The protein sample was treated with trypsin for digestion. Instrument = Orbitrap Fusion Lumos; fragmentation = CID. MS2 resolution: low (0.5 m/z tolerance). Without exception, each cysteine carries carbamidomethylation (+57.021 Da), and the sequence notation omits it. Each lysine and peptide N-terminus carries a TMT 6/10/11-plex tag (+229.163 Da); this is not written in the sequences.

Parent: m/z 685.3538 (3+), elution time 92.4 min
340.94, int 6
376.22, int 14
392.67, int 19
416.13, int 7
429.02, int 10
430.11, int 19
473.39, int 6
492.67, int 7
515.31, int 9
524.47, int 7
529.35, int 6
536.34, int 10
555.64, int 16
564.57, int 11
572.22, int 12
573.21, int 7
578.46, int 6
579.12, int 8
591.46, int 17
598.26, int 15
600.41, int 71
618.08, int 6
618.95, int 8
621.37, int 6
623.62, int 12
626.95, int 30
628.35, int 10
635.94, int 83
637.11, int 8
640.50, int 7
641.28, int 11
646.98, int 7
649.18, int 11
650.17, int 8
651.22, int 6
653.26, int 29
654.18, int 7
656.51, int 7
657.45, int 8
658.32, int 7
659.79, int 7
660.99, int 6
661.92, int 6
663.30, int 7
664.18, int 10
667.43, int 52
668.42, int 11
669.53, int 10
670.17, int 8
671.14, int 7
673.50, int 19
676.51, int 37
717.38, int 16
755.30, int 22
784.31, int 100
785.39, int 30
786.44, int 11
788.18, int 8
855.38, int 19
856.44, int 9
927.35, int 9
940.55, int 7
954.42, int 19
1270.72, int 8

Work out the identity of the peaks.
{"515.31": "y4", "572.22": "y5", "784.31": "y7", "392.67": "y7++", "855.38": "y8", "628.35": "y13++", "598.26": "b4", "927.35": "b8", "600.41": "b12++", "1270.72": "b13", "635.94": "b13++", "940.55": "b19++", "670.17": "y6-NH3", "676.51": "y15-H2O++", "667.43": "b5-H2O", "591.46": "b12-H2O++", "626.95": "b13-H2O++", "564.57": "y12++ or b11++", "668.42": "b5-H2O 13C"}

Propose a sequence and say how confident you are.
1. LAALSGGQGSGAAPDGPNER [99%]

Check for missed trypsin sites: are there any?
No missed sites.

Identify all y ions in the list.
y4, y5, y7, y8 and y13.